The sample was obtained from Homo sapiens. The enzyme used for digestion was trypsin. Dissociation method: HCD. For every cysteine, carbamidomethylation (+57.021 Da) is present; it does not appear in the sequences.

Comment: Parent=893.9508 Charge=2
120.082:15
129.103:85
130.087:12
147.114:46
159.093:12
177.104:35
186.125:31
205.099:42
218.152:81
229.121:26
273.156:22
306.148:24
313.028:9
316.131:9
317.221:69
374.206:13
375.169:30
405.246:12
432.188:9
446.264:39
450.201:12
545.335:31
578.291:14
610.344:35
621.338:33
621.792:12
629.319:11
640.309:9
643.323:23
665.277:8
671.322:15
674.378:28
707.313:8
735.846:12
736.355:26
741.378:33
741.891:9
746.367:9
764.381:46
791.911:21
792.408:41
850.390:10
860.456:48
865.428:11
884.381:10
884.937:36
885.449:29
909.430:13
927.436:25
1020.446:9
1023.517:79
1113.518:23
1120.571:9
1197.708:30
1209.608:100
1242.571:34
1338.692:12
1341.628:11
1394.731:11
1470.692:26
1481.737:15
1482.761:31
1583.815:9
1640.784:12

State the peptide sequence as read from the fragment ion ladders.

Taking the precursor at m/z 893.9508 with its charge of 2+, we get a neutral mass of 1785.887 Da.

y ions, from the C-terminus, starting at water plus a proton (19.018):
y1 147.114: +128.096 = K
y2 218.152: +71.038 = A
y3 317.221: +99.069 = V
y4 446.264: +129.043 = E
y5 545.335: +99.071 = V
y6 674.378: +129.043 = E
y7 860.456: +186.078 = W
y8 1023.517: +163.061 = Y
y9 1209.608: +186.091 = W
y11 1394.731: +185.123 = tentatively G + K, order unknown
From the last y ion up to MH+: 392.16 = a gap, left open

The b ladder begins at 1.007 (a proton) and is read from the N-terminus:
b2 205.099: +204.092 = tentatively F + G, order unknown
b3 306.148: +101.049 = T
b5 450.201: +144.053 = tentatively G + S, order unknown
b6 578.291: +128.090 = K
b7 764.381: +186.090 = W
b8 927.436: +163.055 = Y
b9 1113.518: +186.082 = W
b10 1242.571: +129.053 = E
b11 1341.628: +99.057 = V
b? 1640.784: +299.156 = tentatively L/I + W, order unknown
Going from the last b ion to the whole peptide (MH+ minus water): 128.10 = K

The complement of y 1394.731 lies 87.02 from b 306.148: S
The complement of y 1394.731 lies 57.03 from b 450.201: G

Result: [gap 204.092]TSGKWYWEVEVAK, incomplete where a mass is shown.

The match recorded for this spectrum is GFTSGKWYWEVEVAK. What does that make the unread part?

Gap 204.092 -> GF (204.090)
Its calculated mass is 1785.873 Da, and the precursor gives 1785.887.

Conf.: near certain
Marked peaks: 1209.608 [y9]; 129.103 [y1-H2O]; 218.152 [y2]; 1023.517 [y8]; 317.221 [y3]; 860.456 [y7]; 147.114 [y1]; 764.381 [b7]; 205.099 [b2]; 446.264 [y4]; 884.937 [p-H2O++]; 177.104 [a2]; 1242.571 [b10]; 741.378 [y12++]; 186.125 [internal GK]; 545.335 [y5]; 375.169 [b4-H2O]; 885.449 [p-NH3++]; 674.378 [y6]; 229.121 [internal EV]; 1470.692 [b12]; 927.436 [b8]; 306.148 [b3]; 1113.518 [b9]; 273.156 [internal SGK]; 791.911 [y13++]; 120.082 [imm F]; 671.322 [b11++]; 1481.737 [y12]; 578.291 [b6]; 909.430 [b8-H2O]; 374.206 [internal TSGK]; 735.846 [b12++]; 450.201 [b5]; 130.087 [y1-NH3]; 1640.784 [b14]; 621.792 [b10++]; 159.093 [imm W]; 865.428 [y14++]; 1394.731 [y11]; 1341.628 [b11]; 746.367 [b7-H2O]; 432.188 [b5-H2O]; 316.131 [internal WE]; 665.277 [internal WYWE]